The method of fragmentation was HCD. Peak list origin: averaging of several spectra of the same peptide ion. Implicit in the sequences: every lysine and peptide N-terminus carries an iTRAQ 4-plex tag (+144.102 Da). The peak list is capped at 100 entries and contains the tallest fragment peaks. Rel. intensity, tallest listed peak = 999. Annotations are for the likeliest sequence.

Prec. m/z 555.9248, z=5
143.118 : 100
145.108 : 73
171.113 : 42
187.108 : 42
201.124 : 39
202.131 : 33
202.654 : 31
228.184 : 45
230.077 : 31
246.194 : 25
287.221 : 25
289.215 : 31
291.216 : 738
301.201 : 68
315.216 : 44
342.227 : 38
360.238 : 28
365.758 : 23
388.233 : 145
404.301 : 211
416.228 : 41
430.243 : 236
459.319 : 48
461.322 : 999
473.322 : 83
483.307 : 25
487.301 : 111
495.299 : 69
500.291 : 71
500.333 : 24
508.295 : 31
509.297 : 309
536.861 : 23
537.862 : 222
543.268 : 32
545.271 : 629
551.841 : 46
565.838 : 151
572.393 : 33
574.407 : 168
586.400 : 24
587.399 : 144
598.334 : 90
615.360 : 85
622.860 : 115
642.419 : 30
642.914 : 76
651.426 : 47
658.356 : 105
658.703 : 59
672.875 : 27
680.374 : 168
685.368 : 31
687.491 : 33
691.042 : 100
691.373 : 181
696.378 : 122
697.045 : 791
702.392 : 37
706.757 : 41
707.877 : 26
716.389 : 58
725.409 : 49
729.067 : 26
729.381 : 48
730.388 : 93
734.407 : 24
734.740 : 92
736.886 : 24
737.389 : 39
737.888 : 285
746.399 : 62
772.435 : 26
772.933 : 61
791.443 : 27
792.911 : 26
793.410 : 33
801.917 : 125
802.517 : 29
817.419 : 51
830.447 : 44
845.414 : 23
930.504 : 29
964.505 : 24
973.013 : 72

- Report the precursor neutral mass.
  Result 2774.588 Da; calc: (m/z − 1.00728) × 5.

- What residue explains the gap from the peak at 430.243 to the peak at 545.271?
  Gap: 115.028 | Match: aspartate (D) | Residue mass: 115.027

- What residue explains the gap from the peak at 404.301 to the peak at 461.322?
  The step is 57.021; glycine (G) has residue mass 57.021 and matches it.

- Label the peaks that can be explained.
  y1+ 291.216; y2+ 404.301; y2++ 202.654; y3+ 461.322; y4+ 574.407; y5+ 687.491; y6+ 802.517; y7++ 537.862; y8++ 587.399; y9++ 651.426; y15+++ 706.757; b1+ 202.131; b2+ 315.216; b3+ 430.243; b4+ 545.271; b5+ 658.356; b7++ 509.297; b8++ 565.838; b9++ 622.860; b10++ 680.374; b11++ 737.888; b12++ 801.917; b14+++ 658.703; b15+++ 697.045; b16+++ 734.740; b17+++ 772.435; b18+++ 791.443; y9-H2O++ 642.419; y9-NH3++ 642.914; b7-H2O++ 500.291; b11-NH3++ 729.381; b12-H2O++ 792.911; b12-NH3++ 793.410; a2+ 287.221; internal LG-CO 143.118; internal LG 171.113; internal LS 201.124; internal ND 230.077; internal SK-H2O 342.227; internal SK 360.238; internal KD 388.233; internal LSK 473.322; internal VKD 487.301; internal KLN 500.333; internal LSKL 586.400; internal KLND 615.360; tag ion 145.108

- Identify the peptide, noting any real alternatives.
  1. GLDDLSKLNDDQVKDILGLK: very strong

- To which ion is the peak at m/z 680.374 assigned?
  That peak, m/z 680.374, is b10++: the first 10 residues (GLDDLSKLND), charge 2+.